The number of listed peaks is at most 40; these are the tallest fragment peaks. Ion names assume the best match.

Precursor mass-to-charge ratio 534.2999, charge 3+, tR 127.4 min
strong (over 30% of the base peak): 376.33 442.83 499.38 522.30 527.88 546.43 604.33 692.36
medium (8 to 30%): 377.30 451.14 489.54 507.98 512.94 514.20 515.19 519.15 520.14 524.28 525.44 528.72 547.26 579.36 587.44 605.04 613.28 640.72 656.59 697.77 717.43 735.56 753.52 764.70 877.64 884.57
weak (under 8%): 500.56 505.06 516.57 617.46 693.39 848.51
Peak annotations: 604.33 y5; 717.43 y6; 848.51 y7; 587.44 y10 2+; 753.52 b5; 884.57 b6; 442.83 b6 2+; 527.88 b8 2+; 656.59 b10 2+; 735.56 b5-H2O; 499.38 a3 or b7 2+
Ranked matches:
  [TMT6plex]-TPVLLMLGQEDR 0.99
Modified residues: a TMT 6/10/11-plex tag on the N-terminus | Chemical formula: C67[13C]4H122N17[15N]O21S | Mass error: -4.9 ppm | Bonds covered: 6 of 11 | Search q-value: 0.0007 | Organism: Mus musculus | Observed mass: 1599.878 Da | Residues the ladder does not order: T1-P2, V3-L5, Q9-E10, D11-R12

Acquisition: Sample organism: Mus musculus. Sample details: strain: Diversity Outbred; material: heart; mixed in run: 10 mice of ages 6, 12 and 18 months, both sexes. The proteins were cleaved with trypsin. The instrument in this experiment was Orbitrap Fusion; ions were fragmented by CID. Expect fragment mass errors of up to 0.5 m/z.